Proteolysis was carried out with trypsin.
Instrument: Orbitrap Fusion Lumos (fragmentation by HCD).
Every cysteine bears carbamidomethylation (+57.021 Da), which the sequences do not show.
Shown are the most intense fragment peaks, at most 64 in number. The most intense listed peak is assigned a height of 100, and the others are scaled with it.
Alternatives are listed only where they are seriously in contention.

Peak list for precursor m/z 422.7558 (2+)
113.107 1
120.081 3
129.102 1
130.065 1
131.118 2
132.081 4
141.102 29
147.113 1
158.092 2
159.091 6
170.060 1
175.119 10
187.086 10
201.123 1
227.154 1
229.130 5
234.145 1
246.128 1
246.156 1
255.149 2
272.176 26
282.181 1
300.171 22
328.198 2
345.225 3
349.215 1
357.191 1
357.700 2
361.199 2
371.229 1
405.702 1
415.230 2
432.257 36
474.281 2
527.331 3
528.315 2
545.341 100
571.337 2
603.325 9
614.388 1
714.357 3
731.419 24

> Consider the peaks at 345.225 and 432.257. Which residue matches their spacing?
The difference is 87.032, which corresponds to serine (S), residue mass 87.032.

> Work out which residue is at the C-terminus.
R = arginine.

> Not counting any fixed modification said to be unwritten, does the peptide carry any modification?
No reportable modification.

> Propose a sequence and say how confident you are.
LWISVAR (almost certain)

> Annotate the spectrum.
y1-NH3 (158.092), imm. W (159.091), y1 (175.119), internal IS (201.123), y2-NH3 (229.130), y2 (246.156), a2 (272.176), b2 (300.171), y3-NH3 (328.198), y3 (345.225), y6-NH3^2 (357.700), internal ISVA (371.229), y4-NH3 (415.230), y4 (432.257), y5-H2O (527.331), y5-NH3 (528.315), y5 (545.341), y6 (731.419)